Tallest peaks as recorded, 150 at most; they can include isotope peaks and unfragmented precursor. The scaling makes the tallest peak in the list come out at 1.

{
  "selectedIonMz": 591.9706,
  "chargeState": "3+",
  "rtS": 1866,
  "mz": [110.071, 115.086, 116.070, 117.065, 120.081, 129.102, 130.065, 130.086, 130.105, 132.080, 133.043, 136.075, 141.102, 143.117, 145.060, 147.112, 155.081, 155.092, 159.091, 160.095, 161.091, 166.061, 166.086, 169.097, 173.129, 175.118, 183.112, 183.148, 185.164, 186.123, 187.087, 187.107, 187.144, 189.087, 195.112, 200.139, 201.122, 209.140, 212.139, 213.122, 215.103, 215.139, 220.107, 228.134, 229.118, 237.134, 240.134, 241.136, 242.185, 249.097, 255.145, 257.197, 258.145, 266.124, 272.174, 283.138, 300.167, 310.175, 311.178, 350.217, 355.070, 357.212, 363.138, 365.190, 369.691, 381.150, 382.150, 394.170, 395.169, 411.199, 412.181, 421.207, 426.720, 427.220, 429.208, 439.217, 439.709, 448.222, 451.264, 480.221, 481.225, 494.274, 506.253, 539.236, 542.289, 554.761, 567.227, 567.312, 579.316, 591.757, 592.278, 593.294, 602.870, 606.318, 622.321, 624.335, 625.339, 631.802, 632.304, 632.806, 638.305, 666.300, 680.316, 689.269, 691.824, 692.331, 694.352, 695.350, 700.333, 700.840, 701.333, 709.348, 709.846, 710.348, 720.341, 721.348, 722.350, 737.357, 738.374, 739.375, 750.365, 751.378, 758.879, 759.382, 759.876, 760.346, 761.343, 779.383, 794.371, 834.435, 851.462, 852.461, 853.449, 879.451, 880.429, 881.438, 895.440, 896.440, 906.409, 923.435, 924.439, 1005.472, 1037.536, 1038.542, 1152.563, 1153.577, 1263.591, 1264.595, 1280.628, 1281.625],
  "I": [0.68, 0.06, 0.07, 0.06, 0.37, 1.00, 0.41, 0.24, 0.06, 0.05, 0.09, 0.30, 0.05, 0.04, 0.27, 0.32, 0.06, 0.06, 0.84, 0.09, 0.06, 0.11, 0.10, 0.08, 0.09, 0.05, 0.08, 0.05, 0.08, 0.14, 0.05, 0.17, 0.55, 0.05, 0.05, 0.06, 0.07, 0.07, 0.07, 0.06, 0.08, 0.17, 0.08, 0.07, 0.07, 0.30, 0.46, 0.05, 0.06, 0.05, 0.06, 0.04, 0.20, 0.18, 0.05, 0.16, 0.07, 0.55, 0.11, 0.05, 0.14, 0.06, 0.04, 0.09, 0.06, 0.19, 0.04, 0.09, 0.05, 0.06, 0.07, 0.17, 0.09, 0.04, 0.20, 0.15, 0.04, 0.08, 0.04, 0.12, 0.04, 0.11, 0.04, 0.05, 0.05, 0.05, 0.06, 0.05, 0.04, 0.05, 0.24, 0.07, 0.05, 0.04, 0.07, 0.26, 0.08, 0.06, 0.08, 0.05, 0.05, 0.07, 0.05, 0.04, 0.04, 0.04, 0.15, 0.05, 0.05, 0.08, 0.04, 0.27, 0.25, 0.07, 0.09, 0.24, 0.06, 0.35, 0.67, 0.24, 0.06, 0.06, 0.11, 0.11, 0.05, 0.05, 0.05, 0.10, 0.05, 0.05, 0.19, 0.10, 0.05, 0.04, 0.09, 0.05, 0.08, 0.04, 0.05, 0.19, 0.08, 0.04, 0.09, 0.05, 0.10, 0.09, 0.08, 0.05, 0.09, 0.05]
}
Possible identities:
#1 (carb)-TVLHQDWLNGKEYK, probability 0.55
#2 (carb)-TLVHQDWLNGKEYK, probability 0.45
These differ by one swap of neighbours.
Neutral mass: 1772.890 Da
Marked peaks (top candidate): y1-H2O (129.10) | imm W (159.09) | imm H (110.07) | y6 (738.37) | y2 (310.18) | int KE-H2O (240.13) | b6 (737.36) | y1 (147.11) | imm Y (136.08) | y11++ (709.35) | b1 (145.06) | y5 (624.34) | y11++ M+1 (709.85) | y6 M+1 (739.38) | y6-NH3 (721.35) | y1-NH3 (130.09) | int KE (258.15) | int NGKE (429.21) | y7 (851.46) | int HQD (381.15) | b7 (923.44) | int HQ (266.12) | y3-H2O (421.21) | y3 (439.22) | int GK (186.12) | y2 M+1 (311.18) | b4 (494.27) | y9 (1152.56) | y7 M+1 (852.46) | y8 (1037.54) | imm W M+1 (160.10) | y10 (1280.63) | y10-NH3++ (632.30) | y11-NH3++ (700.84) | a7 (895.44) | b7 M+1 (924.44) | y10-NH3 (1263.59) | y5 M+1 (625.34) | int LN (228.13) | int WL (300.17) | b5 (622.32) | y11++ M+2 (710.35) | int HQDW (567.23) | y1-H2O M+1 (130.11) | y10-H2O++ (631.80) | y6-NH3 M+1 (722.35) | y6++ (369.69) | b3 (357.21) | int LN-CO (200.14) | a1 (117.07) | y4 (567.31) | int KE-H2O M+1 (241.14) | int WL-CO (272.17) | y8 M+1 (1038.54) | int VLH (350.22) | y10 M+1 (1281.63) | y10-NH3++ M+1 (632.81) | b7-NH3 (906.41) | y7-NH3 (834.44) | y10-NH3 M+1 (1264.60) | y11-H2O++ (700.33) | y5-H2O (606.32) | a7 M+1 (896.44) | int HQD M+1 (382.15)

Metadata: In terms of species, the sample is from Homo sapiens. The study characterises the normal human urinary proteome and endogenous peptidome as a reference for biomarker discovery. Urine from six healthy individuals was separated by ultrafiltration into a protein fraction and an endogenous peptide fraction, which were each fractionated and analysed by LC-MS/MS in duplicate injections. Recorded for this sample: material: urine; clinical group: healthy; extract: protein fraction (ultrafiltration retentate, digested); fraction: fraction 6; method: LC-MS/MS, Q Exactive. Fragmentation = HCD.